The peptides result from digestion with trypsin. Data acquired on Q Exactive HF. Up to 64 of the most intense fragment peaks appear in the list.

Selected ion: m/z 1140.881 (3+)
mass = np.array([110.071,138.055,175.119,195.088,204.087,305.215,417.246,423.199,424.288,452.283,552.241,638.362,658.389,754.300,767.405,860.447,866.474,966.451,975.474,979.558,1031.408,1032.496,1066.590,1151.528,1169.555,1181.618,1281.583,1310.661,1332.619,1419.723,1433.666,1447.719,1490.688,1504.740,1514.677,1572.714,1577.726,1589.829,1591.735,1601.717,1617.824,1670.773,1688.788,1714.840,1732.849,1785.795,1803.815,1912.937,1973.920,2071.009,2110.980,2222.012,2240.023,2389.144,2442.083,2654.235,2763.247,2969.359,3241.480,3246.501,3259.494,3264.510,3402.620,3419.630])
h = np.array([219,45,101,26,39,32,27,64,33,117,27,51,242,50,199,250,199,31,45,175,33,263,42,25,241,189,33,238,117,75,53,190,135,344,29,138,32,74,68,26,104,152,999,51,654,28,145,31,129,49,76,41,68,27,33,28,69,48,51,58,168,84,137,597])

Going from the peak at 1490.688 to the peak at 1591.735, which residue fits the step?
Between the peaks lies a gap of 101.047, matching threonine (T), for which the residue mass is 101.048.

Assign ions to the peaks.
110.071 is Imm-H, 175.119 is y1, 195.088 is internal HG, 305.215 is intact tag, 417.246 is y3, 423.199 is internal HGID, 424.288 is a1, 452.283 is b1, 638.362 is b2, 658.389 is y5, 767.405 is b3, 860.447 is y7, 866.474 is b4, 975.474 is y8, 979.558 is b5, 1032.496 is y9, 1066.590 is b6, 1169.555 is y10, 1181.618 is b7, 1310.661 is b8, 1332.619 is y11, 1419.723 is a9, 1433.666 is y12, 1447.719 is b9, 1490.688 is y13, 1504.740 is b10, 1589.829 is a11, 1591.735 is y14, 1617.824 is b11, 1670.773 is y15-H2O, 1688.788 is y15, 1714.840 is b12-H2O, 1732.849 is b12, 1785.795 is y16-H2O, 1803.815 is y16, 1912.937 is b14-H2O, 1973.920 is y18, 2071.009 is b16-H2O, 2110.980 is y19, 2222.012 is y20-H2O, 2240.023 is y20, 2389.144 is b18, 2442.083 is y22, 2654.235 is y24, 2763.247 is b22, 2969.359 is y26, 3246.501 is b26

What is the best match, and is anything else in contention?
[TMTpro]-FWEVISDEHGIDPTGTYHGDSDLQLER
Confidence: 0.99

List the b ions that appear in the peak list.
b1, b2, b3, b4, b5, b6, b7, b8, b9, b10, b11, b12, b18, b22 and b26.

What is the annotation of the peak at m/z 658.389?
The peak at m/z 658.389 is assigned to y5, which represents the last 5 residues (LQLER), charge 1+.

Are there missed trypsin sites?
None were missed.

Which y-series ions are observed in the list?
y1, y3, y5, y7, y8, y9, y10, y11, y12, y13, y14, y15, y16, y18, y19, y20, y22, y24 and y26.